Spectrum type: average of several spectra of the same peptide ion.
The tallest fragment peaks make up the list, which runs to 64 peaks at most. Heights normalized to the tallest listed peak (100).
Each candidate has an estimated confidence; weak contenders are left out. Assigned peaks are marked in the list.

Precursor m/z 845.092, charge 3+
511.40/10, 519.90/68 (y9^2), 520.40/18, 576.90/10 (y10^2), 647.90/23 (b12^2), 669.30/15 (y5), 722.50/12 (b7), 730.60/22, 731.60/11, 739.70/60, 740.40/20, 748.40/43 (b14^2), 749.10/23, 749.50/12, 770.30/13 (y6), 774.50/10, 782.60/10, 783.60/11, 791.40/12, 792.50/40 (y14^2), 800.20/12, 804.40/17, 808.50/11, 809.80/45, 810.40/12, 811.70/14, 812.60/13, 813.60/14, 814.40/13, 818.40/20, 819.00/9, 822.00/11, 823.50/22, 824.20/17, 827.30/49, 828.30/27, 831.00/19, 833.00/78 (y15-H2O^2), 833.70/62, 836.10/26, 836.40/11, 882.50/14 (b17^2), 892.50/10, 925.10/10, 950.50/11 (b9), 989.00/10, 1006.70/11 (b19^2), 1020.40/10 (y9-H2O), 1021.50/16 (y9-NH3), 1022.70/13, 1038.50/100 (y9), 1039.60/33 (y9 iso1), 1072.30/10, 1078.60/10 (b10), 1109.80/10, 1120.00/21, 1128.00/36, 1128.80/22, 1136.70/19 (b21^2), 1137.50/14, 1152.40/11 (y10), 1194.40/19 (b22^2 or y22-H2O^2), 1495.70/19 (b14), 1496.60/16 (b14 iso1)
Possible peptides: {"KPVLVNAEVQTDSNPGNTM(ox)FIDK": "98%"}
Modified residues: oxidation on M19
Elemental formula: C109H177N29O38S
Calculated monoisotopic mass: 2532.2530 Da
Matched intensity: 43%
Bonds covered: 10 of 22
Protein match: Nucleoporin nup124 (nup124, Q09904)
Location: 293-315

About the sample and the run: Organism: Schizosaccharomyces pombe. The experiment used CID for fragmentation. Low-resolution MS/MS; allow 0.5 m/z on fragment masses.